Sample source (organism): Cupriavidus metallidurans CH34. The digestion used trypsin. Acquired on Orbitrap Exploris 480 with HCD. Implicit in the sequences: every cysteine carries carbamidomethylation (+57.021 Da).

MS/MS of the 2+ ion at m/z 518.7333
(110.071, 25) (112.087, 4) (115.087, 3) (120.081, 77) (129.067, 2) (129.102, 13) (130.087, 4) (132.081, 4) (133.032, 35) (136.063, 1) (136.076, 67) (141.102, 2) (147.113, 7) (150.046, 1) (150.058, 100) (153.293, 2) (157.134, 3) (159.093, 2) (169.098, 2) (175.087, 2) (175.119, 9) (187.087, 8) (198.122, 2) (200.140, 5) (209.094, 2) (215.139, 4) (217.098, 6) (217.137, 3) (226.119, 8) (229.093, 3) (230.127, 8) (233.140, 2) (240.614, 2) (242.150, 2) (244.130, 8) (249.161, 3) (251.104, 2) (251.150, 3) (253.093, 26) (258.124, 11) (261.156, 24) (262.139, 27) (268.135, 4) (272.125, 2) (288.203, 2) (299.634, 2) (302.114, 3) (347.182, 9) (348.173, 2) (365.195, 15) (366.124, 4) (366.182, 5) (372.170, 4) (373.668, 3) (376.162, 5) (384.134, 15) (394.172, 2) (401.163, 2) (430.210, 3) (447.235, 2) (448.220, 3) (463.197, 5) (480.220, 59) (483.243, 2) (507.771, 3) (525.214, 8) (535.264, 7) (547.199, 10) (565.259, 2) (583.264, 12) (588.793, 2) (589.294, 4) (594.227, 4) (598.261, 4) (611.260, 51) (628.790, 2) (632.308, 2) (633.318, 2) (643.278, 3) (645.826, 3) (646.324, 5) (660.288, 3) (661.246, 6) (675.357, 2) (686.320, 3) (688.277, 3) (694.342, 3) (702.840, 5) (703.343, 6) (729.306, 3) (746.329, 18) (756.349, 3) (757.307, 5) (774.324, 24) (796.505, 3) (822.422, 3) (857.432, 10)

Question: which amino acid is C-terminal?
M, methionine.

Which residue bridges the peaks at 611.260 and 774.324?
The interval measures 163.064 and matches tyrosine (Y), residue mass 163.063.

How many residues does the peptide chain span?
Length: 8 residues.

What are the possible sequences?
{"NIHDMYLM": "90%"}

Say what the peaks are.
  110.071 immonium H
  136.076 immonium Y
  150.058 y1
  200.140 a2
  240.614 b4^2+
  251.150 int. IH
  253.093 int. HD
  347.182 b3-H2O
  365.195 b3
  384.134 int. HDM
  463.197 b4-NH3
  480.220 b4
  547.199 int. HDMY
  583.264 a5
  611.260 b5
  746.329 a6
  774.324 b6

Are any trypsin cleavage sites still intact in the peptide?
None present.